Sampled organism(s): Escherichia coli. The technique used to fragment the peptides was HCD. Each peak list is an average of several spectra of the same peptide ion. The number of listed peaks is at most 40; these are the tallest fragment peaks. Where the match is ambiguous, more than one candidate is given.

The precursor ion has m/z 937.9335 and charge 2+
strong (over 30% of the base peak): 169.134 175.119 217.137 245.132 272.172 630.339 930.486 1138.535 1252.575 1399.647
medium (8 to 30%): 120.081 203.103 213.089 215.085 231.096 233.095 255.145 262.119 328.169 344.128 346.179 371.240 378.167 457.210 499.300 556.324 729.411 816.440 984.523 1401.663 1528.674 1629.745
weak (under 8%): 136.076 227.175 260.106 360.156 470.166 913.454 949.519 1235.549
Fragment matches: 175.119 -> y1, 272.172 -> y2, 371.240 -> y3, 499.300 -> y4, 630.339 -> y5, 729.411 -> y6, 816.440 -> y7, 245.132 -> b2, 346.179 -> b3, 255.145 -> y2-NH3, 328.169 -> b3-H2O, 457.210 -> b4-H2O, 217.137 -> a2, 203.103 -> int. TE-CO, 213.089 -> int. TE-H2O, 215.085 -> int. MT-H2O, 231.096 -> int. TE, 233.095 -> int. MT, 260.106 -> int. MQ, 262.119 -> int. FN, 360.156 -> int. TEF-H2O, 378.167 -> int. TEF, 120.081 -> immonium F, 136.076 -> immonium Y
Assignment: LMTEFNYN(mmts)SVMQVPR (99%)
Elemental formula: C81H127N21O24S3
Share of listed intensity explained: 63%
Bond coverage: 9 of 14
From protein: Large ribosomal subunit protein uL5 (rplE, P62399)